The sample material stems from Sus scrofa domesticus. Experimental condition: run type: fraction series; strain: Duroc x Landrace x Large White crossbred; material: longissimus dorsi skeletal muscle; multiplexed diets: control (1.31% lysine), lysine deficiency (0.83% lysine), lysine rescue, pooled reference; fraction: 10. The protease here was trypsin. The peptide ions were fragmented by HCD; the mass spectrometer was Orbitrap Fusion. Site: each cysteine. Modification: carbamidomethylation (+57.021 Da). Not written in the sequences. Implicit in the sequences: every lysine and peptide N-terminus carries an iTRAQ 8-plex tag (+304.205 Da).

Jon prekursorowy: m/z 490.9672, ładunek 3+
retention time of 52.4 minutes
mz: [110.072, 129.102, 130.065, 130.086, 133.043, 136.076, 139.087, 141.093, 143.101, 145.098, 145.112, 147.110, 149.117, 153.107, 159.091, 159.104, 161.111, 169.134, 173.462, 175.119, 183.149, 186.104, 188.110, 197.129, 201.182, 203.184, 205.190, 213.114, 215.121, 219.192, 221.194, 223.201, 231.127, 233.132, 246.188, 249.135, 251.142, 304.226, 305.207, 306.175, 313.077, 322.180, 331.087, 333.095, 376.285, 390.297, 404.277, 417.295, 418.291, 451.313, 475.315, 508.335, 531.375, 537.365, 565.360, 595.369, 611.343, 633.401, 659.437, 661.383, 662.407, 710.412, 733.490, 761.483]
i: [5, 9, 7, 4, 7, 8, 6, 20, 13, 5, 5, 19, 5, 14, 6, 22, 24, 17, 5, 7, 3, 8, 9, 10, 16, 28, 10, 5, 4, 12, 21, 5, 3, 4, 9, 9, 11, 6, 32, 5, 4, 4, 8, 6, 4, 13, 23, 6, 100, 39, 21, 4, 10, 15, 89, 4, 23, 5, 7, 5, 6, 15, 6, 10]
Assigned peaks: 451.313 = y1, 611.343 = y2, 306.175 = y2++, 710.412 = y3, 418.291 = b1, 565.360 = b2, 662.407 = b3, 761.483 = b4, 390.297 = a1, 537.365 = a2, 733.490 = a4, 133.043 = imm C(cam), 305.207 = whole tag
Top hit: IFPVVCK
Estimated confidence: firm, 99%
Modifications: only the fixed ones | Monoisotopic mass: 1469.8890 Da | Precursor error: -6.2 ppm | Intensity explained: 43% | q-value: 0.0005 | Source protein: Pyruvate kinase (PKM, A0A0B8S031) | Location: 469-475 | Organism: Sus scrofa | Residues the ladder does not order: none